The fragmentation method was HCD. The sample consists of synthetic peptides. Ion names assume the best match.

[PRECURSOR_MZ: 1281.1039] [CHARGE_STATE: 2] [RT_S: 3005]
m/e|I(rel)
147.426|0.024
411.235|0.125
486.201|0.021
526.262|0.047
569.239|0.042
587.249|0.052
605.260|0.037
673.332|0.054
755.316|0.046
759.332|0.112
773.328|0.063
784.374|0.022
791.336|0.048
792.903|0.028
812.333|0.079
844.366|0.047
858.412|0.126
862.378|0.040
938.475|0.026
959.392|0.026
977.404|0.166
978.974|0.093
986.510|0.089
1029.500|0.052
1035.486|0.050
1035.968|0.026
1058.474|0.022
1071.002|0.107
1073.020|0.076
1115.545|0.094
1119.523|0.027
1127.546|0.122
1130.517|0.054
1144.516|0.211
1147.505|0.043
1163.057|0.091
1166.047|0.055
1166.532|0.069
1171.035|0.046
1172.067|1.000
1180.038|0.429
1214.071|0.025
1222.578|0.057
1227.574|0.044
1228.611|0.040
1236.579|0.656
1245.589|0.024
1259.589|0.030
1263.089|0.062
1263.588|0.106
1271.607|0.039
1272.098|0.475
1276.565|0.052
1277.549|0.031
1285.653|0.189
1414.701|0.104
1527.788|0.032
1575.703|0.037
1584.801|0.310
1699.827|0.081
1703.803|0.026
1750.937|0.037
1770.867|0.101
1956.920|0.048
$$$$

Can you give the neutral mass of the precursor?
2560.193 Da, found by subtracting 1.00728 from the m/z and multiplying the difference by 2.

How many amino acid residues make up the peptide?
Peptide length = 24 residues.

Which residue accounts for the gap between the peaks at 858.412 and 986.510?
The spacing comes out at 128.098. That corresponds to lysine (K), residue mass 128.095.

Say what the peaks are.
y4 411.235 | b5-H2O 486.201 | y5 526.262 | b6-H2O 587.249 | b6 605.260 | y6 673.332 | b7-H2O 773.328 | b7 791.336 | y15(2+) 792.903 | b8-H2O 844.366 | y8 858.412 | b8 862.378 | b9-H2O 959.392 | b9 977.404 | y18(2+) 978.974 | y9 986.510 | y19(2+) 1029.500 | y20(2+) 1073.020 | y10 1115.545 | b21(2+) 1144.516 | b11 1147.505 | y22-H2O(2+) 1163.057 | b22-H2O(2+) 1171.035 | y22(2+) 1172.067 | b22(2+) 1180.038 | b23-H2O(2+) 1227.574 | b23(2+) 1236.579 | precursor-H2O(2+) 1272.098 | b12 1276.565 | y12 1285.653 | y13 1414.701 | y14 1527.788 | b15 1575.703 | y15 1584.801 | y16 1699.827 | b16 1703.803 | y17 1770.867

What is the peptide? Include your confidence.
SMPTSTWADGLEGLEKGQFDHALA
How sure: very high

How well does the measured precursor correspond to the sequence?
Against the calculated m/z of 1281.1025, the error is +1.1 ppm.

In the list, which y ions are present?
y4, y5, y6, y8, y9, y10, y12, y13, y14, y15, y16, y17, y18, y19, y20 and y22.